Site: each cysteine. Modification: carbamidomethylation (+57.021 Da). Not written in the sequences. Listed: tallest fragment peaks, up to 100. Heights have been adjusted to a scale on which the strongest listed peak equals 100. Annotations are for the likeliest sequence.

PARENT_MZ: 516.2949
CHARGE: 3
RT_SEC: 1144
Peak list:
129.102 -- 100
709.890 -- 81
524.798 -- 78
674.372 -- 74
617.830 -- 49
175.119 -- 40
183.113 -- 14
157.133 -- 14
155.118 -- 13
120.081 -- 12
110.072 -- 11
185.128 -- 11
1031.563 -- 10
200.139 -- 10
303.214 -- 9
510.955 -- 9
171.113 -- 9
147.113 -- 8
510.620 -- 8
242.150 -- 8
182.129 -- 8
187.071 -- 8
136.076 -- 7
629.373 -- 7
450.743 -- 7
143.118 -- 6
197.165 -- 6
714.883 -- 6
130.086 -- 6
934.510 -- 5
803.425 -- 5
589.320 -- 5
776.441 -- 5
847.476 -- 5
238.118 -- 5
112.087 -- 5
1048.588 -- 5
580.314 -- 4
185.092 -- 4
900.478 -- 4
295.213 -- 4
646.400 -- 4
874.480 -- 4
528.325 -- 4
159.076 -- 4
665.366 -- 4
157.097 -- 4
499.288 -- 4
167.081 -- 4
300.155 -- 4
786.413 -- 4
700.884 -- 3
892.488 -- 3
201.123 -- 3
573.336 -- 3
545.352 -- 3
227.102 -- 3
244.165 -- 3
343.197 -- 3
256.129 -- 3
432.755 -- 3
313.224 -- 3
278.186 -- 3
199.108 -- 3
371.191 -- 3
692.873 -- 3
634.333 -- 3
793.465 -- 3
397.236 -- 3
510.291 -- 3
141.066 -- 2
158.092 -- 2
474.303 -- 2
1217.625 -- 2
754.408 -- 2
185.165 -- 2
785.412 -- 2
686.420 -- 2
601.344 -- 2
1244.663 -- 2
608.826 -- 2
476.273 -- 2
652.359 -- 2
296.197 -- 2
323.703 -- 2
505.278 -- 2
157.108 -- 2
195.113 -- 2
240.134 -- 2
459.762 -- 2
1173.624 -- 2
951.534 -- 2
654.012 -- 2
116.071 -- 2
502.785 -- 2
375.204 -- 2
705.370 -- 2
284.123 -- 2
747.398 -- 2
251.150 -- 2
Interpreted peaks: 709.890 (y13++); 524.798 (y9++); 674.372 (y12++); 617.830 (y11++); 175.119 (y1); 183.113 (b2-NH3); 157.133 (int. AL-CO); 120.081 (imm F); 185.128 (int. AL); 1031.563 (y9-NH3); 200.139 (b2); 510.955 (prec-NH3+++ M+1); 171.113 (int. LG); 510.620 (prec-NH3+++); 242.150 (int. ALG); 182.129 (b2-H2O); 187.071 (int. GE); 629.373 (y5-NH3); 143.118 (int. LG-CO); 934.510 (y8-NH3); 589.320 (y10++); 776.441 (y6-NH3); 847.476 (y7-NH3); 238.118 (int. PSA-H2O); 112.087 (imm R-NH3); 1048.588 (y9); 580.314 (y10-H2O++); 185.092 (int. PS); 295.213 (b3-H2O); 646.400 (y5); 528.325 (y4-NH3); 159.076 (int. SA); 665.366 (b7-H2O); 157.097 (int. PS-CO); 499.288 (b5); 167.081 (int. PS-H2O); 300.155 (int. LGE); 700.884 (y13-H2O++); 545.352 (y4); 227.102 (int. EP); 256.129 (int. PSA); 432.755 (y7++); 313.224 (b3); 199.108 (int. EP-CO); 371.191 (int. ALGE); 793.465 (y6); 397.236 (y6++); 510.291 (prec-H2O+++); 141.066 (int. SA-H2O); 158.092 (y1-NH3); 1217.625 (y11-NH3); 754.408 (b8); 608.826 (b12++); 476.273 (y8++); 296.197 (b3-NH3); 323.703 (y5++); 157.108 (y1-H2O); 951.534 (y8); 284.123 (int. GEP)
Peptide call: KALGEPSAFTTLRR (0.99)
Modifications: none | Calculated mass: 1545.8627 Da | Bond coverage: 12 of 13 | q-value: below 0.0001 | Protein match: ATP phosphoribosyltransferase (hisG, B6EJ87)

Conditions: Source organism: Aliivibrio salmonicida LFI1238. The sample: strain: LFI1238; medium: minimal medium with 1% beta-chitin as sole carbon source; time: mid-exponential phase. Digested with trypsin. Mass spectrometer Q Exactive, fragmentation HCD.